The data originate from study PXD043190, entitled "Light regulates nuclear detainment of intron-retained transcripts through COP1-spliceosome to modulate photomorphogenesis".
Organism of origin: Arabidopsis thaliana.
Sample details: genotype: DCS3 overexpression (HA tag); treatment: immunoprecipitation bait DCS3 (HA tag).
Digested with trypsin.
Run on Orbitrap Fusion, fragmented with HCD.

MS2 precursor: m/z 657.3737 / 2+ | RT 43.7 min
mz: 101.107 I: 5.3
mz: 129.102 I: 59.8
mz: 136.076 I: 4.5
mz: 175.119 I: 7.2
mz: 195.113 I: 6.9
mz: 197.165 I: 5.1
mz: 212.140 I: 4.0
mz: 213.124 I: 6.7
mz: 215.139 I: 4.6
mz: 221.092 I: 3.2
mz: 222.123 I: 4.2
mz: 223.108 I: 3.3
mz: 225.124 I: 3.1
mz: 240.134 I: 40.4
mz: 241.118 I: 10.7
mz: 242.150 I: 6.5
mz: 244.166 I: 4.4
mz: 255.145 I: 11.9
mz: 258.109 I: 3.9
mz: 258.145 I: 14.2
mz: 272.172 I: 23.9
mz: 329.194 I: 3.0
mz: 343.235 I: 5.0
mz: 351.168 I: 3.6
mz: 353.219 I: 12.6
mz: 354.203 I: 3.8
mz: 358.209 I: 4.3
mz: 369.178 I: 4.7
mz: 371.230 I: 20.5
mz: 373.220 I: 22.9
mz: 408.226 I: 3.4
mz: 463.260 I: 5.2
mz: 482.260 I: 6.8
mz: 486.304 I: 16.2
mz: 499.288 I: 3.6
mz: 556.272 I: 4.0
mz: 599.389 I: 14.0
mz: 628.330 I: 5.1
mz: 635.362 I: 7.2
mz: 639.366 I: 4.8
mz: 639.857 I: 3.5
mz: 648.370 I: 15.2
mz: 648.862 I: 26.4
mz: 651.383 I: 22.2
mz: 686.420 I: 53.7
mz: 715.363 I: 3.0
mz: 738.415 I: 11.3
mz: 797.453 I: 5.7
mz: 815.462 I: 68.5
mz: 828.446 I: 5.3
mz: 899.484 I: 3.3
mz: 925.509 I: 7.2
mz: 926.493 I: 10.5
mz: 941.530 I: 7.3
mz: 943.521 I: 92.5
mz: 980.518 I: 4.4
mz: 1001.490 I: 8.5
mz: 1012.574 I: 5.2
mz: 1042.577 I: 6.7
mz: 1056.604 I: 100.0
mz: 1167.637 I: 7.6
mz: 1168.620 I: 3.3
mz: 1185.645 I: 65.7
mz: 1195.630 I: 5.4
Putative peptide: KEIQESLLTPR [0.99]
Mods: none | Monoisotopic mass: 1312.7351 Da | Explained intensity: 78% | Bonds covered: 10 of 10 | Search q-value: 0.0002 | From protein: Magnesium-protoporphyrin IX monomethyl ester [oxidative] cyclase, chloroplastic (CRD1, Q9M591) | Protein's organism: Arabidopsis thaliana | Measured neutral mass: 1312.733 Da | Order not fixed by the main ion series: none
Matched peaks: 101.107 a1; 175.119 y1; 215.139 int LT; 240.134 b2-H2O; 241.118 b2-NH3; 242.150 int IQ; 255.145 y2-NH3; 258.109 int QE; 258.145 b2; 272.172 y2; 343.235 a3; 353.219 b3-H2O; 354.203 b3-NH3; 371.230 b3; 373.220 y3; 463.260 y8-H2O++; 482.260 b4-NH3; 486.304 y4; 499.288 b4; 599.389 y5; 628.330 b5; 648.370 precursor-H2O++; 648.862 precursor-NH3++; 686.420 y6; 715.363 b6; 797.453 y7-H2O; 815.462 y7; 828.446 b7; 925.509 y8-H2O; 926.493 y8-NH3; 941.530 b8; 943.521 y8; 1042.577 b9; 1056.604 y9; 1167.637 y10-H2O; 1168.620 y10-NH3; 1185.645 y10
Apparently also in the isolation window: YGLNQSPPVNPK (2+, m/z 657.34): 221.092 b2; 244.166 y2; 358.209 y3; 651.383 y6; 738.415 y7; 980.518 y9